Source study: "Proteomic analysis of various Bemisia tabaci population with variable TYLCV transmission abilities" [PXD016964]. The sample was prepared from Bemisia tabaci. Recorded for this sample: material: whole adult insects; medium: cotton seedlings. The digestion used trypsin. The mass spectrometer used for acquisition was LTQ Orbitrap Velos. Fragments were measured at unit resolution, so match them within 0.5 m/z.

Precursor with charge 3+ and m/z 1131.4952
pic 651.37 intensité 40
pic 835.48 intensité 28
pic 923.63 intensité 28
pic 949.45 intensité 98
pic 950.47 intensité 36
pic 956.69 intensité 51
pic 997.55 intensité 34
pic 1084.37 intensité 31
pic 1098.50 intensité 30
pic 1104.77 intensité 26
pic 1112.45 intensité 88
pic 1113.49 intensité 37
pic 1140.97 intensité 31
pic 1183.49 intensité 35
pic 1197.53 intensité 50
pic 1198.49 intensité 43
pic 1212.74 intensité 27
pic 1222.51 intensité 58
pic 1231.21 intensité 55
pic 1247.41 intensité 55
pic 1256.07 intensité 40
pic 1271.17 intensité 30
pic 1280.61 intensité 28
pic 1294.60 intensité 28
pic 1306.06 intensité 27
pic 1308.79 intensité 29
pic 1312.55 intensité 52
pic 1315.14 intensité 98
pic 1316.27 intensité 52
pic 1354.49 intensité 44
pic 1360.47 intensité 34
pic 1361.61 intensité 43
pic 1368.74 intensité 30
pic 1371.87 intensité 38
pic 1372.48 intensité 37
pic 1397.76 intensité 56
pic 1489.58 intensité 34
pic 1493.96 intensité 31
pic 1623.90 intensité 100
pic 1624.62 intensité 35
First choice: LDQLGEILDEAYEDEMDDDAYNALDEFLK
P(correct): 0.90
Chemical formula: C147H218N32O58S; Intensity explained: 62%; Source protein: Uncharacterized protein (BEMITA_LOCUS10522, A0A9P0C9P2); Location: 520-548; Protein's organism: Bemisia tabaci; Measured neutral mass: 3391.464 Da; Stretches of unproven order: L1-E6, E10-A11, D14-D19, D25-E26, F27-L28
Annotation: 1623.90 b(28)++; 1315.14 b(23)++; 949.45 y(8); 1112.45 y(9); 1222.51 b(21)++; 1312.55 y(22)++; 1197.53 b(11); 651.37 y(5); 1256.07 y(21)++; 1371.87 b(24)++; 1113.49 y(9) iso1; 950.47 y(8) iso1; 1183.49 y(10); 1360.47 b(12); 997.55 b(9); 1489.58 b(13); 1493.96 b(26)++; 1140.97 b(20)++; 1098.50 y(18)++; 1368.74 y(23)++; 1280.61 y(11)-H2O; 835.48 y(7); 1306.06 b(23)-H2O++